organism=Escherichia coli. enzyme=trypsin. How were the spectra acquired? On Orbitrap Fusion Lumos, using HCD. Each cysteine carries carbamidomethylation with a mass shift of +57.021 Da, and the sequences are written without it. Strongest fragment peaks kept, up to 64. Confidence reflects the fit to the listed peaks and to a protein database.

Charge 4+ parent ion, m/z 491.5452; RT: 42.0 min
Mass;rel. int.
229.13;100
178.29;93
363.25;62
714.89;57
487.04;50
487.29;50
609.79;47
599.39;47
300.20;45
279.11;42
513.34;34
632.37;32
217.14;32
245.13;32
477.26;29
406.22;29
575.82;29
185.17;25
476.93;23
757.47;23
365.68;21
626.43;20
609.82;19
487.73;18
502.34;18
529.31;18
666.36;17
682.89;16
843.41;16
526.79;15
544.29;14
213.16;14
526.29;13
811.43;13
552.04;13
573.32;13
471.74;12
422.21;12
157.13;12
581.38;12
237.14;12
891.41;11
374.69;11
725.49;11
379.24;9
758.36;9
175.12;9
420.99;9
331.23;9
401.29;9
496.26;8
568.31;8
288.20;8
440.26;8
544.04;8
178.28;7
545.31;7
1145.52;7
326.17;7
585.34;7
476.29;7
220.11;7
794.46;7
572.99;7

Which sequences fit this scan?
VHGVYKPGNVVLTPTILR
Confidence: 0.99
Competing matches: none close

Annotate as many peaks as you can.
y1 +R at 175.12, y2 +L at 288.20, y3 +I at 401.29, y4 +T at 502.34, y5 +P at 599.39, y5^2 at 300.20, b2 +VH at 237.14, b10^2 at 526.29, b11^2 +V at 575.82, b12^2 +L at 632.37, b13^2 +T at 682.89, y5-18 at 581.38, precursor-18^4 at 487.04, precursor-17^4 at 487.29, b10^2 13C at 526.79

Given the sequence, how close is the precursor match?
Computed m/z 491.5426, giving +5.2 ppm error.

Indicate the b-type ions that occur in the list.
b2, b10, b11, b12 and b13.

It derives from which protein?
Fructose-bisphosphate aldolase class 2 (fbaA, P0AB72), residues 226 to 243.